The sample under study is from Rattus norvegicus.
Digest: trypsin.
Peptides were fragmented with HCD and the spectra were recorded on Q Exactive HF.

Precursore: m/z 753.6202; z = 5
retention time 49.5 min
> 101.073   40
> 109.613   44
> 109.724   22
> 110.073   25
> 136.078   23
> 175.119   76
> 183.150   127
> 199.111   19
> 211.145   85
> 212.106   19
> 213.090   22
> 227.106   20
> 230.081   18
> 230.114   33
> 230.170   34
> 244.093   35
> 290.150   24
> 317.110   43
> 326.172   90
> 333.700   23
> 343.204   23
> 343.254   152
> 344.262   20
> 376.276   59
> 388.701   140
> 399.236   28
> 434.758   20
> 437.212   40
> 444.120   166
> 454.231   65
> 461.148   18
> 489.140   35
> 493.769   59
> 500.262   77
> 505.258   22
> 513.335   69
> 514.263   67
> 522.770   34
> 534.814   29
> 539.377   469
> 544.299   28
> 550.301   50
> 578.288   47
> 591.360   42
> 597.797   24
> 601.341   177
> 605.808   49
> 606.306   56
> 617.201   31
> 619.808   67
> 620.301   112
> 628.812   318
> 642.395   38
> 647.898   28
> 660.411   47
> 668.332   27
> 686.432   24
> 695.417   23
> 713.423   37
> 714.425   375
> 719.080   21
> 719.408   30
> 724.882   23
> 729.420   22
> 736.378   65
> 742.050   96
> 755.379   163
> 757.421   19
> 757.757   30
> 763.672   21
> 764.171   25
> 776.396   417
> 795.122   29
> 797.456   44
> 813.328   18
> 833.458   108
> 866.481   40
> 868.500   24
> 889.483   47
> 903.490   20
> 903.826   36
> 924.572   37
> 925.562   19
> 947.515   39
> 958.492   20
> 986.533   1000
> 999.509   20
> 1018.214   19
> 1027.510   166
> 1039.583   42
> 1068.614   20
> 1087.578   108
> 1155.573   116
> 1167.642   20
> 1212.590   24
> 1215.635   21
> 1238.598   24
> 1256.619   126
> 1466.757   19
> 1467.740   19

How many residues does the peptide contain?
Its length is 26 residues.

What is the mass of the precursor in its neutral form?
The m/z less the proton mass (1.00728), all multiplied by 5, is 3763.065 Da.

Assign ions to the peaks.
y1 376.276; y2 513.335; y3 660.411; y4 797.456; y4(2+) 399.236; y5 868.500; y5(2+) 434.758; y7 1068.614; y7(2+) 534.814; y8(2+) 591.360; y9(2+) 647.898; y10(2+) 713.423; y14(3+) 719.080; y15(3+) 757.421; y16(3+) 795.122; y17(3+) 833.458; y18(3+) 866.481; y20(3+) 947.515; b1 343.254; b3 601.341; b4 714.425; b6 924.572; b7 1039.583; b8 1167.642; y3-H2O 642.395; a4 686.432; PLD internal 326.172; PLDQ internal 454.231; PLDQVD internal 668.332; H immonium 110.073; whole tag 230.170; y14(3+) M+1 719.408; y15(3+) M+1 757.757

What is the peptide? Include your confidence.
[TMT6plex]-IEEIPLDQVDIDK[TMT6plex]ENEMLITVAHFHK[TMT6plex]
Match probability: 99%
Other contenders: none

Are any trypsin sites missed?
1, after K13.

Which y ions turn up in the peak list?
y1, y2, y3, y4, y5, y7, y8, y9, y10, y14, y15, y16, y17, y18 and y20.

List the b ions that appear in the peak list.
b1, b3, b4, b6, b7 and b8.

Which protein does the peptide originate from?
Ubiquitin carboxyl-terminal hydrolase 7 (Usp7, A0A8I5ZZJ8), residues 1011 to 1036.